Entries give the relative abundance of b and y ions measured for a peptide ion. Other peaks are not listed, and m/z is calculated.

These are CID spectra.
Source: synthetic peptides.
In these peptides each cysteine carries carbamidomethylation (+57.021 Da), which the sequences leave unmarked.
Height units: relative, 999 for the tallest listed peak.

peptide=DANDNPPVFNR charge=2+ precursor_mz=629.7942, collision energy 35
175.119 1 y1
187.071 4 b2
289.162 85 y2
301.114 22 b3
316.679 1 y5^2
365.206 37 y6^2
416.141 102 b4
422.227 9 y7^2
436.230 354 y3
479.741 3 y8^2
530.184 400 b5
535.299 13 y4
536.762 120 y9^2
572.281 19 y10^2
632.352 2 y5
724.290 3 b7
729.404 999 y6
823.358 144 b8
843.447 172 y7
958.474 47 y8
970.427 50 b9
1072.517 6 y9
1084.469 15 b10
1143.554 1 y10

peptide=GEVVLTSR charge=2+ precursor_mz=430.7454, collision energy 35
175.119 29 y1
187.071 286 b2
262.151 200 y2
286.140 506 b3
288.179 7 y5^2
337.713 362 y6^2
363.199 679 y3
385.208 639 b4
402.235 30 y7^2
476.283 971 y4
498.292 531 b5
575.351 999 y5
599.340 182 b6
674.420 578 y6
686.372 35 b7

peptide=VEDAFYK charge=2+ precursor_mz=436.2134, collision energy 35
147.113 9 y1
229.118 354 b2
310.176 30 y2
344.145 45 b3
415.182 14 b4
457.245 34 y3
528.282 69 y4
562.251 11 b5
643.309 999 y5
725.314 13 b6
772.351 245 y6

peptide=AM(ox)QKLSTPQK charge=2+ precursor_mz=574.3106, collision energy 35
219.080 150 b2
275.171 48 y2
337.198 86 y6^2
338.178 25 b6^2
347.138 181 b3
372.224 999 y3
388.702 4 b7^2
401.245 22 y7^2
437.229 26 b8^2
465.274 151 y8^2
473.272 390 y4
475.233 149 b4
501.258 101 b9^2
538.792 237 y9^2
560.304 796 y5
588.317 283 b5
673.388 955 y6
675.349 303 b6
776.397 698 b7
801.483 489 y7
873.450 49 b8
929.541 679 y8
1001.508 254 b9

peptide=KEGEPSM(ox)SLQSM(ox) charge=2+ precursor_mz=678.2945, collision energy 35
253.085 249 y2
258.145 73 b2
315.166 12 b3
381.144 116 y3
388.168 1 b7^2
431.684 1 b8^2
444.209 532 b4
488.226 4 b9^2
494.228 45 y4
541.262 25 b5
552.255 43 b10^2
581.260 162 y5
595.772 116 b11^2
628.294 61 b6
728.295 35 y6
775.329 217 b7
815.327 32 y7
862.361 84 b8
912.380 999 y8
975.445 395 b9
1041.423 26 y9
1098.444 58 y10
1103.504 692 b10
1190.536 203 b11
1227.487 3 y11

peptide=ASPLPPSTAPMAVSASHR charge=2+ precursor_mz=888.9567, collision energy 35
256.129 1 b3
312.178 1 y2
369.213 11 b4
399.210 5 y3
466.266 6 b5
470.247 3 y4
478.243 1 y9^2
557.279 28 y5
563.319 3 b6
564.285 2 y11^2
607.801 5 y12^2
650.351 5 b7
656.327 15 y13^2
656.347 15 y6
704.854 999 y14^2
727.385 8 y7
751.398 15 b8
761.396 8 y15^2
801.901 3 b17^2
809.922 184 y16^2
822.436 23 b9
853.438 36 y17^2
858.425 12 y8
919.488 1 b10
955.478 59 y9
1026.515 39 y10
1050.529 16 b11
1121.566 4 b12
1127.563 13 y11
1214.595 7 y12
1220.634 14 b13
1307.666 1 b14
1311.647 44 y13
1378.703 3 b15
1408.700 162 y14
1465.736 1 b16
1521.784 4 y15
1602.794 4 b17